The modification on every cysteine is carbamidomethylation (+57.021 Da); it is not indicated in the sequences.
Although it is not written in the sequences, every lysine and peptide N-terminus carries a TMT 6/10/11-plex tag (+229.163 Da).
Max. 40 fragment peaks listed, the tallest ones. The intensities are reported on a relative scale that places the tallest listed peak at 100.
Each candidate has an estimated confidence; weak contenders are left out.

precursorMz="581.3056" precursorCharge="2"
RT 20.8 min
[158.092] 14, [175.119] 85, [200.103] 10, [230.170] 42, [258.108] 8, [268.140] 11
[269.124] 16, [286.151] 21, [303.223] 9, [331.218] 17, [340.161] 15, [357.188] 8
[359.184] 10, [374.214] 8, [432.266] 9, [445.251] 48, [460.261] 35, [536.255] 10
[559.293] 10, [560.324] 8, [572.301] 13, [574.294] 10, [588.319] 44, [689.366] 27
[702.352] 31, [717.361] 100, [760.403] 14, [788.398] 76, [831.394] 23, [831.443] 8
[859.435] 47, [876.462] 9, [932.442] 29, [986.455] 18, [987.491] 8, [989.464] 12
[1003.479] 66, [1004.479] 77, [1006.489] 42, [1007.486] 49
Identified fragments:
mz,ion
175.119,y1
374.214,y3
445.251,y4
574.294,y5
702.352,y6
831.394,y7
331.218,b1
460.261,b2
588.319,b3
717.361,b4
788.398,b5
859.435,b6
987.491,b7
158.092,y1-NH3
286.151,y2-NH3
357.188,y3-NH3
303.223,a1
432.266,a2
560.324,a3
689.366,a4
760.403,a5
831.443,a6
572.301,parent-H2O²⁺
200.103,int. AQ
258.108,int. EQ
230.170,whole tag
Call: TEQEAAQR - 99%
Molecular formula: C44[13C]4H81N14[15N]O18; Intensity explained: 66%; Neutral mass: 1160.597 Da; Residues whose order the peaks leave open: none

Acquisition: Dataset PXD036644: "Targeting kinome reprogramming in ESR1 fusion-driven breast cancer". The study covers Homo sapiens and Mus musculus. The sample: material: patient-derived xenograft tumor; clinical group: ER-positive breast cancer; fraction: 04. Digestion: trypsin. Instrument and fragmentation method: LTQ Orbitrap, HCD.